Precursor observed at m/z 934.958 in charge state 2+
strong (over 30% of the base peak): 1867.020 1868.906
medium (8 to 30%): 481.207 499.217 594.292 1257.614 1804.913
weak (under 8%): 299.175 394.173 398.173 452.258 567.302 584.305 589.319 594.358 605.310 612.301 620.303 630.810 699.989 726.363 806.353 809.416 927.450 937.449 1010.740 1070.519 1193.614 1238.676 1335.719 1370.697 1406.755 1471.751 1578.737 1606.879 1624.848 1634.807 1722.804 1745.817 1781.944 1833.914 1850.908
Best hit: SFYTLPSTVM[Oxidation]HHPAHK (confidence 0.90)
Elemental formula: C85H125N23O23S | Calculated mass: 1867.9039 Da | Matched intensity: 68% | From protein: Glycylpeptide N-tetradecanoyltransferase 2 (Nmt2, O70311) | Position in protein: 432-447 | Observed mass: 1867.901 Da | Order not fixed by the main ion series: S1-F2, P6-H11, P13-H15
Identified fragments:
y4 452.258
y5 589.319
y11 1257.614
y12 1370.697
y13 1471.751
y14 1634.807
b3 398.173
b4 499.217
b5 612.301
b15 1722.804
y7-CH4SO 809.416
y11-CH4SO 1193.614
y11-H2O++ 620.303
b4-H2O 481.207
b5-H2O 594.292
a5 584.305
parent 1868.906

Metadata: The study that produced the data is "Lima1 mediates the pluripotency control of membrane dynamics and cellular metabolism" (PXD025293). The sample was obtained from Mus musculus. The sample: treatment: proximity-dependent biotinylation of Lima1 interactors; extract: anti-biotin antibody enrichment of biotinylated peptides. The digestion used trypsin. Acquisition instrument: timsTOF Pro. Fragments with a clear isotope pattern were recalculated as singly charged ions.